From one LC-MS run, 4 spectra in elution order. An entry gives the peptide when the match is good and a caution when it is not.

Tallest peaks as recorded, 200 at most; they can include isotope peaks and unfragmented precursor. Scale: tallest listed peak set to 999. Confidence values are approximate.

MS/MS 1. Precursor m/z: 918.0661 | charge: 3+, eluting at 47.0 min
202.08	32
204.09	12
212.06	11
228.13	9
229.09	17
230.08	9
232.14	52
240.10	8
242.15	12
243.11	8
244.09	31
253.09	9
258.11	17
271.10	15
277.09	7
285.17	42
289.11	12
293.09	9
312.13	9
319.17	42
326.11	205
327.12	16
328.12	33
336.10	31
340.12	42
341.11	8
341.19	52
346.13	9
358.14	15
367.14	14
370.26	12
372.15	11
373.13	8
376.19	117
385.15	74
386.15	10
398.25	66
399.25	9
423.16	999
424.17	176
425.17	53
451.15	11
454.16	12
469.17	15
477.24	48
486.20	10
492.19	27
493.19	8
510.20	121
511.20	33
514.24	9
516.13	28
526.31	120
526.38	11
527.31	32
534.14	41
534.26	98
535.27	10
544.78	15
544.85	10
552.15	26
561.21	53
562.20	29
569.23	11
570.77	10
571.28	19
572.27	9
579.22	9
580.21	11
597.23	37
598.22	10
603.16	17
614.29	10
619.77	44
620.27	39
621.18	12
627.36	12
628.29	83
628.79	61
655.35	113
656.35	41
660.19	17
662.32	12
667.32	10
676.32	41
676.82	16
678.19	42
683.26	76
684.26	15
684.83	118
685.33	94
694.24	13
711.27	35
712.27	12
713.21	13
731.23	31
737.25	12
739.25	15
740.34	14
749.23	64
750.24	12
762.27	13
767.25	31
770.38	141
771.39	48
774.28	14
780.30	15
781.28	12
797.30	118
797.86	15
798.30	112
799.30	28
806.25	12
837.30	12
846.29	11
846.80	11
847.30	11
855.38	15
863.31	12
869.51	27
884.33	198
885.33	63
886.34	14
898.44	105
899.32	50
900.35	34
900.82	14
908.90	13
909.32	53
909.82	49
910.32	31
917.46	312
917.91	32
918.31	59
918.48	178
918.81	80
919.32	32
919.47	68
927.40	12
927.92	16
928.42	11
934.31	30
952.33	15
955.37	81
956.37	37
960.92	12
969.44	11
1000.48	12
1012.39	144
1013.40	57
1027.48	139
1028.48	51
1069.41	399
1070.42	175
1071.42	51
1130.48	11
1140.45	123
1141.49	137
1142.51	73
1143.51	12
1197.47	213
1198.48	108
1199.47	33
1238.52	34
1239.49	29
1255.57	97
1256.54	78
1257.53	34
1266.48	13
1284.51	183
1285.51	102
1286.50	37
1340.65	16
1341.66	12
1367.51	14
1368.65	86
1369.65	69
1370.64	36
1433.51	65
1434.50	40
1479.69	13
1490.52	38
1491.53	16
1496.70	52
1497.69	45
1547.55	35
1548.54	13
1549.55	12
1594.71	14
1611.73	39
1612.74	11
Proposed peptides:
- RQLQEDQENNLQDNQTSNSSPC[Trioxidation]R (85%)
- something unlisted (15%)
Molecular formula: C104H170N38O48S | Error: +0.5 ppm | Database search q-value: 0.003 | Organism: Homo sapiens
Ion assignments:
| m/z | ion |
|---|---|
| 326.11 | y2 +C[Trioxidation]R |
| 423.16 | y3 +P |
| 510.20 | y4 +S |
| 597.23 | y5 +S |
| 711.27 | y6 +N |
| 285.17 | b2 +RQ |
| 398.25 | b3 +L |
| 526.31 | b4 +Q |
| 655.35 | b5 +E |
| 770.38 | b6 +D |
| 898.44 | b7 +Q |
| 1027.48 | b8 +E |
| 514.24 | b8^2+ |
| 1255.57 | b10 +NN |
| 628.29 | b10^2+ |
| 1368.65 | b11 +L |
| 684.83 | b11^2+ |
| 1496.70 | b12 +Q |
| 1611.73 | b13 +D |
| 492.19 | y4-H2O |
| 579.22 | y5-H2O |
| 694.24 | y6-NH3 |
| 780.30 | y7-H2O |
| 781.28 | y7-NH3 |
| 1367.51 | y12-NH3 |
| 319.17 | b5-H2O^2+ |
| 1238.52 | b10-NH3 |
| 619.77 | b10-NH3^2+ |
| 676.32 | b11-NH3^2+ |
| 1479.69 | b12-NH3 |
| 740.34 | b12-NH3^2+ |
| 1594.71 | b13-NH3 |
| 797.86 | b13-NH3^2+ |
| 969.44 | b16-NH3^2+ |
| 370.26 | a3 |
| 627.36 | a5 |
| 1340.65 | a11 |
| 202.08 | SN internal |
| 228.13 | NL internal |
| 229.09 | NN internal |
| 230.08 | DN internal |
| 240.10 | QE-H2O internal |
| 242.15 | QL internal |
| 243.11 | NQ internal |
| 244.09 | DQ internal |
| 258.11 | QE internal |
| 271.10 | SNS-H2O internal |
| 289.11 | SNS internal |
| 340.12 | ENN-H2O internal |
| 358.14 | ENN internal |
| 372.15 | QEN internal |
| 373.13 | QED internal |
| 486.20 | QENN internal |
| 327.12 | y2 isotope |
| 399.25 | b3 isotope |
| 424.17 | y3 isotope |
| 493.19 | y4-H2O isotope |
| 511.20 | y4 isotope |
| 527.31 | b4 isotope |
| 620.27 | b10-NH3^2+ isotope |
| 628.79 | b10^2+ isotope |
| 656.35 | b5 isotope |
| 676.82 | b11-NH3^2+ isotope |
| 685.33 | b11^2+ isotope |
| 712.27 | y6 isotope |
| 771.39 | b6 isotope |
| 1028.48 | b8 isotope |
| 1341.66 | a11 isotope |
| 1369.65 | b11 isotope |
| 1370.64 | b11 2nd isotope |
| 1497.69 | b12 isotope |
| 1612.74 | b13 isotope |

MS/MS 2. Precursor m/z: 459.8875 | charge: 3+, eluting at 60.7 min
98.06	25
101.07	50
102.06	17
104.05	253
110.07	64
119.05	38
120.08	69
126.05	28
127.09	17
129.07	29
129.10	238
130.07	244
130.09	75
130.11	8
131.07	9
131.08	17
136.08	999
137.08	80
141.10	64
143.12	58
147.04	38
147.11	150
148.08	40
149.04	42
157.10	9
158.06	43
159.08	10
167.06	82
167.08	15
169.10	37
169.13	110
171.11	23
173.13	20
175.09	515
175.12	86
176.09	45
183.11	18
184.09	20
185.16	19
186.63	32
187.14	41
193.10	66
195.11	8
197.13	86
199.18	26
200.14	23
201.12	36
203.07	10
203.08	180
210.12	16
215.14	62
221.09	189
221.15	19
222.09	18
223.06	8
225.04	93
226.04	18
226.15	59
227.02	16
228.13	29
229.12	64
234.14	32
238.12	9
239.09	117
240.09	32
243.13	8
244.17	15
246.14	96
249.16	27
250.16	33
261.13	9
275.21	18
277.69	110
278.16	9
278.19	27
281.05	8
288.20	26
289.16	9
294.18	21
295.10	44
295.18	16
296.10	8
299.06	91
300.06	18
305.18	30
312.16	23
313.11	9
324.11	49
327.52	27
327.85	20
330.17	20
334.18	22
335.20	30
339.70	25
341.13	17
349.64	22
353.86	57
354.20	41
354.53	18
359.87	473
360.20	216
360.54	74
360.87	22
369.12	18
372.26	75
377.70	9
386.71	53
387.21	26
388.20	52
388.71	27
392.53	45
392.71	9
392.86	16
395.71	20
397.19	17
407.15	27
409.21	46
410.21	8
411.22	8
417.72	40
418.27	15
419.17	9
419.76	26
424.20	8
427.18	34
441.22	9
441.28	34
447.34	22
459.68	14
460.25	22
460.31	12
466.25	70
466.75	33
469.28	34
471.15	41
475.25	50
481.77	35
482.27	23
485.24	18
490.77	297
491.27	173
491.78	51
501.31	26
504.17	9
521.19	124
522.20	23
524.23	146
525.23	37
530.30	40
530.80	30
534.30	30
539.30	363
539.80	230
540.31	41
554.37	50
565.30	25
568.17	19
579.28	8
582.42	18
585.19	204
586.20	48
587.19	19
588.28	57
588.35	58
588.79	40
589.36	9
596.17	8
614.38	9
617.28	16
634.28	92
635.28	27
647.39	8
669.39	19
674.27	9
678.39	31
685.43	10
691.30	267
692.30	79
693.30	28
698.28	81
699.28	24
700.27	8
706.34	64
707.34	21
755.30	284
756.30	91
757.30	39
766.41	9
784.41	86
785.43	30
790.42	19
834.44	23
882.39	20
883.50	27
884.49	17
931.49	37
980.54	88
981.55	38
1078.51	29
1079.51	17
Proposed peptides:
- MAPPVDDLS[Phospho]PKK (95%)
Molecular formula: C57H97N14O21PS | Error: -0.3 ppm | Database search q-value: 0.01 | Organism: Homo sapiens
Ion assignments:
| m/z | ion |
|---|---|
| 147.11 | y1 +K |
| 275.21 | y2 +K |
| 372.26 | y3 +P |
| 186.63 | y3^2+ |
| 882.39 | y7 |
| 1078.51 | y9 +PV |
| 588.28 | y10^2+ +P |
| 392.53 | y10^3+ |
| 203.08 | b2 +MA |
| 397.19 | b4 +PP |
| 129.10 | y1-H2O |
| 130.09 | y1-NH3 |
| 441.28 | y4-H3PO4 |
| 221.15 | y4-H3PO4^2+ |
| 261.13 | y4-H2O^2+ |
| 554.37 | y5-H3PO4 |
| 277.69 | y5-H3PO4^2+ |
| 669.39 | y6-H3PO4 |
| 335.20 | y6-H3PO4^2+ |
| 784.41 | y7-H3PO4 |
| 392.71 | y7-H3PO4^2+ |
| 980.54 | y9-H3PO4 |
| 490.77 | y9-H3PO4^2+ |
| 539.30 | y10-H3PO4^2+ |
| 579.28 | y10-H2O^2+ |
| 175.09 | a2 |
| 294.18 | PPV internal |
| 312.16 | PVD internal |
| 409.21 | PPVD internal |
| 427.18 | PVDD internal |
| 524.23 | PPVDD internal |
| 104.05 | Imm-M |
| 130.11 | y1-H2O isotope |
| 176.09 | a2 isotope |
| 278.19 | y5-H3PO4^2+ isotope |
| 392.86 | y10^3+ isotope |
| 410.21 | PPVD internal isotope |
| 491.27 | y9-H3PO4^2+ isotope |
| 491.78 | y9-H3PO4^2+ 2nd isotope |
| 525.23 | PPVDD internal isotope |
| 539.80 | y10-H3PO4^2+ isotope |
| 588.79 | y10^2+ isotope |
| 1079.51 | y9 isotope |

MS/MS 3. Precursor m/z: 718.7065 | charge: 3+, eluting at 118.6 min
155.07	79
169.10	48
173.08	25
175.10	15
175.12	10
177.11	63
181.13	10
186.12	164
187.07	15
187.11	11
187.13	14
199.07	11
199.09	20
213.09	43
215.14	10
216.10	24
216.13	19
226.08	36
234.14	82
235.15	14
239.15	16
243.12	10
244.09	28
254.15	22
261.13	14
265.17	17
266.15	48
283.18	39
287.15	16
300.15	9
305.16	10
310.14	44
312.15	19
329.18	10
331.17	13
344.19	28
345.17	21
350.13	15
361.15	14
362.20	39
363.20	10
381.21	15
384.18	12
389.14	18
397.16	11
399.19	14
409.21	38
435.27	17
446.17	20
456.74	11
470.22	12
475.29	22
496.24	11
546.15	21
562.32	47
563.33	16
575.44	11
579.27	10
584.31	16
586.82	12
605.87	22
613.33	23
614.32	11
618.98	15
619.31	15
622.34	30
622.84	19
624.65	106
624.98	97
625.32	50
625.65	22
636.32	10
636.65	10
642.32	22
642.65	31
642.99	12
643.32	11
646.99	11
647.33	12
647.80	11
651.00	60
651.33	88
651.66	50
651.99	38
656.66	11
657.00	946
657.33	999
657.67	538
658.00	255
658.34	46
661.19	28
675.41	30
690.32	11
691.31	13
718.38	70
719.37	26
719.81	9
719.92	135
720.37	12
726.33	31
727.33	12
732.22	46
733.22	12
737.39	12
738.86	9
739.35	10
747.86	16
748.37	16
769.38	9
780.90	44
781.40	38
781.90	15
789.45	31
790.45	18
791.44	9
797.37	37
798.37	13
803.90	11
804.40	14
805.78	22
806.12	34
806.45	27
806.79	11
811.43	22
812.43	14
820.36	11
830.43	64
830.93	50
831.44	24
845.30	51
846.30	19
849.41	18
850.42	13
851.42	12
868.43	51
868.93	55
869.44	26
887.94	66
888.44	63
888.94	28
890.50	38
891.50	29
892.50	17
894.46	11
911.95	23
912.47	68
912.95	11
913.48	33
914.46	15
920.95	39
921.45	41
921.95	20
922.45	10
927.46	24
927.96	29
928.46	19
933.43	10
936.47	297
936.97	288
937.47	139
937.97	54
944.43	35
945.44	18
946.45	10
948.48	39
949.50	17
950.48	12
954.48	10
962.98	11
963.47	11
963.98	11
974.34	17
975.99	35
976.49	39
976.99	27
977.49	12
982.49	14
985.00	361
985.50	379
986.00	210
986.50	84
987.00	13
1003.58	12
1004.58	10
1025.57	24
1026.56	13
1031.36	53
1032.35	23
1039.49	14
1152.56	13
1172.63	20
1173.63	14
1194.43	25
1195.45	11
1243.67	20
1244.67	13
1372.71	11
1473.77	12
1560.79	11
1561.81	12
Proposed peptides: no reliable match

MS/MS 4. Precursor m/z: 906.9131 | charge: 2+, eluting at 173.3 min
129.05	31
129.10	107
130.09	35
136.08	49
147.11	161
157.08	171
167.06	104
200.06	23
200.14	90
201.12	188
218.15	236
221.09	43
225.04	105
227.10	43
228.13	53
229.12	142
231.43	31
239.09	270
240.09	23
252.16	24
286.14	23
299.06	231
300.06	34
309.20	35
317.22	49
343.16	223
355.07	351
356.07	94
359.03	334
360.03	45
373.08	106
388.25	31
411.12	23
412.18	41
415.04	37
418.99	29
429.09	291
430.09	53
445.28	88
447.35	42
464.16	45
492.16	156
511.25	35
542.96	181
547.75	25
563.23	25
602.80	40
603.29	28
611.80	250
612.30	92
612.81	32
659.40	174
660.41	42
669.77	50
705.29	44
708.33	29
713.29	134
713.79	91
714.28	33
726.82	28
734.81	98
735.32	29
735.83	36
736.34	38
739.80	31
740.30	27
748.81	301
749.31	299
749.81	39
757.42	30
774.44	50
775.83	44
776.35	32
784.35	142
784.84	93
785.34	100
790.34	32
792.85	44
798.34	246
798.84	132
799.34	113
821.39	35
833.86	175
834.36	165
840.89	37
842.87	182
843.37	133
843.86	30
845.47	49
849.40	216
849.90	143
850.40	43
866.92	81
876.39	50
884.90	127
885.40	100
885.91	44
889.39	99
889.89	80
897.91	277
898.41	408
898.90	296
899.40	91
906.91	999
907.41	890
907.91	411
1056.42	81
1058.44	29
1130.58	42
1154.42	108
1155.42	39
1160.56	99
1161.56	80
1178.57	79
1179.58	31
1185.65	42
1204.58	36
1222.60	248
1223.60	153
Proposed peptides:
- DLNC[Methylthio]VPEIADTLGAVAK with a calcium ion in place of two protons (+37.947 Da); the site is not settled (90%)
Organism: Homo sapiens
Ion assignments:
| m/z | ion |
|---|---|
| 147.11 | y1 +K |
| 218.15 | y2 +A |
| 317.22 | y3 +V |
| 388.25 | y4 +A |
| 445.28 | y5 +G |
| 659.40 | y7 +TL |
| 774.44 | y8 +D |
| 845.47 | y9 +A |
| 1222.60 | y12 +PE[Cation:Ca]I |
| 611.80 | y12^2+ |
| 735.83 | y14^2+ +C[Methylthio]V |
| 792.85 | y15^2+ +N |
| 849.40 | y16^2+ +L |
| 229.12 | b2 +DL |
| 343.16 | b3 +N |
| 492.16 | b4 +C[Methylthio] |
| 1154.42 | b10 |
| 129.10 | y1-H2O |
| 130.09 | y1-NH3 |
| 200.14 | y2-H2O |
| 1204.58 | y12-H2O |
| 602.80 | y12-H2O^2+ |
| 603.29 | y12-NH3^2+ |
| 726.82 | y14-H2O^2+ |
| 784.35 | y15-NH3^2+ |
| 201.12 | a2 |
| 464.16 | a4 |
| 897.91 | precursor-H2O^2+ |
| 906.91 | precursor^2+ |
| 228.13 | LN internal |
| 612.30 | y12^2+ isotope |
| 660.41 | y7 isotope |
| 736.34 | y14^2+ isotope |
| 784.84 | y15-NH3^2+ isotope |
| 785.34 | y15-NH3^2+ 2nd isotope |
| 849.90 | y16^2+ isotope |
| 850.40 | y16^2+ 2nd isotope |
| 898.41 | precursor-H2O^2+ isotope |
| 907.41 | precursor^2+ isotope |
| 907.91 | precursor^2+ 2nd isotope |
| 1155.42 | b10 isotope |
| 1223.60 | y12 isotope |

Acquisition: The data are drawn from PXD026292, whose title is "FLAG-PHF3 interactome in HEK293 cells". The sample was taken from Homo sapiens. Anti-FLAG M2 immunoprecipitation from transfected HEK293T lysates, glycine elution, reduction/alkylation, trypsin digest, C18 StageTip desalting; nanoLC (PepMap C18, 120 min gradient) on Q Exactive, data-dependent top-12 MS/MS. Experimental condition: strain: HEK293T; material: cells (anti-FLAG immunoprecipitate); time: 48 h after transfection. Cleaved with trypsin. These are HCD spectra acquired on Q Exactive.